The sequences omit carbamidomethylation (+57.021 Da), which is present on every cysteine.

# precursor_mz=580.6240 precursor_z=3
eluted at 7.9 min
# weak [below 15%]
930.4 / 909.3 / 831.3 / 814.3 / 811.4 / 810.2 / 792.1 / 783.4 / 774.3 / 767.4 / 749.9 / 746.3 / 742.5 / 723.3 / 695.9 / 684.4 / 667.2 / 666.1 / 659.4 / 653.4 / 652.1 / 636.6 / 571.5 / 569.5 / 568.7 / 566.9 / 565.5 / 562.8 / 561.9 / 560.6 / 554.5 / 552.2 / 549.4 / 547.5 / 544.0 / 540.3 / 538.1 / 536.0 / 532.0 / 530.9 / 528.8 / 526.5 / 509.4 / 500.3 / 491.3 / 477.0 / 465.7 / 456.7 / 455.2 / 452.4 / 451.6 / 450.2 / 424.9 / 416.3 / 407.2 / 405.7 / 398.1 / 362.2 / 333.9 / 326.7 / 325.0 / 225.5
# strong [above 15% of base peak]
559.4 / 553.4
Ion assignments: 450.2: y3; 652.1: y5; 723.3: y6; 810.2: y7; 909.3: y8; 749.9: y13(2+); 398.1: b3; 831.3: b7; 416.3: b7(2+); 930.4: b8; 465.7: b8(2+); 814.3: b7-17; 407.2: b7-18(2+); 456.7: b8-18(2+)
Rank 1: QLRQASM[Oxidation]VSASDM[Oxidation]KR
Chance of being right: 0.99
Modified residues: oxidation on M7 and oxidation on M13
Elemental formula: C68H122N24O25S2
Share of listed intensity explained: 26%
Bond coverage: 7 of 14
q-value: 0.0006
Species: Trichococcus patagoniensis

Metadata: Taxonomy: Trichococcus patagoniensis. The study examines cold adaptation in the psychrotolerant bacterium Trichococcus patagoniensis, which grows best at 30 °C but can grow below 0 °C and produces exopolysaccharide in the cold. Proteomes of cells grown at 0 °C and 30 °C were compared in quadruplicate cultures. Each sample was split into 4 gel slices, and the exopolysaccharide was characterised. The sample: strain: DSM 18806T; material: cells; treatment: growth at 0 °C; extract: French press lysate, in-gel tryptic digest; fraction: gel slice d. Proteins were proteolysed with trypsin. Note that the data were acquired on LTQ Orbitrap with CID fragmentation. Fragment tolerance: 0.5 m/z.